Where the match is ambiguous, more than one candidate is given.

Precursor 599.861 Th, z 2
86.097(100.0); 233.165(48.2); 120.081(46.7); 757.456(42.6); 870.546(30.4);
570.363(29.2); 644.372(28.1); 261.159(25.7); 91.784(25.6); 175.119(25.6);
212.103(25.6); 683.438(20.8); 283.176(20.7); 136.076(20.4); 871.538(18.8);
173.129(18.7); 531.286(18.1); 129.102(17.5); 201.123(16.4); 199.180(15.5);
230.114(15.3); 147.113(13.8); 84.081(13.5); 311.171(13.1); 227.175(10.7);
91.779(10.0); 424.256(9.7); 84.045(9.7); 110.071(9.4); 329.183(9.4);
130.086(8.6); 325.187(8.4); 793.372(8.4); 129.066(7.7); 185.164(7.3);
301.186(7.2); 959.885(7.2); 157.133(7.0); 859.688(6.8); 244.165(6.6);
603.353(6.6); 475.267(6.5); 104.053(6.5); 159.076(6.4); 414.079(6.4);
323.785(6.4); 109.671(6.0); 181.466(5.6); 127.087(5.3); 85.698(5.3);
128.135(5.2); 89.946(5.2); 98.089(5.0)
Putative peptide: AGTVILLENLR
Conf.: confident, 99%
Modifications: none
Formula: C53H95N15O16
Backbone bonds with an ion: 7 of 10
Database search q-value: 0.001
Protein: Phosphoglycerate kinase 1 (Pgk1, P09411)
Termini: one end was not made by the enzyme
Stretches of unproven order: A1-G2, E8-L10
Ion assignments:
imm E-H2O: 84.045
imm L/I: 86.097
b2: 129.066
y1: 175.119
b3-H2O: 212.103
b3: 230.114
a4: 301.186
b4-H2O: 311.171
b4: 329.183
b5-H2O: 424.256
y4: 531.286
y5: 644.372
y6: 757.456
y7: 870.546

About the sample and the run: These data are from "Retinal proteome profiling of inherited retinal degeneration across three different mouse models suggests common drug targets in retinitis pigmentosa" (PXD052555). Sample species: Mus musculus. Sample conditions: material: retina; genotype: wild type; health: healthy; time: postnatal day 38; setting: dark rearing to postnatal day 28, then cyclic light rearing for 9 days; sex: female. Protease: trypsin. Spectra were acquired by HCD fragmentation; the instrument was Q Exactive.